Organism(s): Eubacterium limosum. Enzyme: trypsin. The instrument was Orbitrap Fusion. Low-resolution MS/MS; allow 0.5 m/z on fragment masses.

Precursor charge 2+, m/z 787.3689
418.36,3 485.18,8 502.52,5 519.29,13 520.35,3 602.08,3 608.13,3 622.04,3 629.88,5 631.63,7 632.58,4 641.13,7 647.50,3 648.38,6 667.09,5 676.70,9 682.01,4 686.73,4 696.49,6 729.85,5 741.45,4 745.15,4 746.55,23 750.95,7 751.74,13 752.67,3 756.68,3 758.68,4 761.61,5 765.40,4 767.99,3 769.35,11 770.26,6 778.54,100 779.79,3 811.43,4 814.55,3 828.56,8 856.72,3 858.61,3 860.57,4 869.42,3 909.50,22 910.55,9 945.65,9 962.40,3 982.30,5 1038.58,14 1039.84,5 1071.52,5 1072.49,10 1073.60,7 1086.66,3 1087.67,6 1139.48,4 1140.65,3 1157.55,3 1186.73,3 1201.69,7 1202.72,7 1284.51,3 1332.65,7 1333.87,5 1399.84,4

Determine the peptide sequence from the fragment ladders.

The precursor at m/z 787.3689, charge 2+, has a neutral mass of 1572.723 Da.

y ladder from the C-terminus, baseline water + proton = 19.018:
y? 418.36: +399.34 = an unresolved gap
y? 519.29: +100.93 = T
y? 746.55: +227.26 = a gap that may be A + R, or K/Q + V, or L/I + N (this step gives no order)
y? 909.50: +162.95 = Y
y? 1072.49: +162.99 = Y
y? 1201.69: +129.20 = E
y? 1332.65: +130.96 = M
Intact peptide (MH+) less the final y ion: 241.08 = a gap that may be K/Q + L/I (this step gives no order)

Here is the b series, read from the N-terminus and starting from a proton (1.007):
b? 828.56: +827.55 = an unresolved gap
b? 1284.51: +455.95 = an unresolved gap
b? 1399.84: +115.33 = D
Step from the final b ion to the whole peptide (MH+ - H2O): 155.88 = R

Given the precursor mass, the b ion at 1284.51 and the y ion at 418.36 break bonds that are 128.13 apart: K/Q

Result: [gap 241.08]MEYY[gap 227.26]T(K/Q)DR, incomplete where a mass is shown.

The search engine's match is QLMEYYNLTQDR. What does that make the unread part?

Gap 241.08 -> QL (241.143)
Gap 227.26 -> NL (227.127)
Its calculated mass is 1572.724 Da, and the precursor gives 1572.723.

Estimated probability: 99%
Fragment matches:
y3 418.36
y4 519.29
y6 746.55
y7 909.50
y8 1072.49
y9 1201.69
y10 1332.65
b6 828.56
b10 1284.51
b11 1399.84
b4-NH3 485.18
b5-NH3 648.38
b6-NH3 811.43
b8-NH3 1038.58
b9-NH3 1139.48
prec-H2O^2+ 778.54
y4 M+1 520.35
y7 M+1 910.55
y8 M+1 1073.60
b9-NH3 M+1 1140.65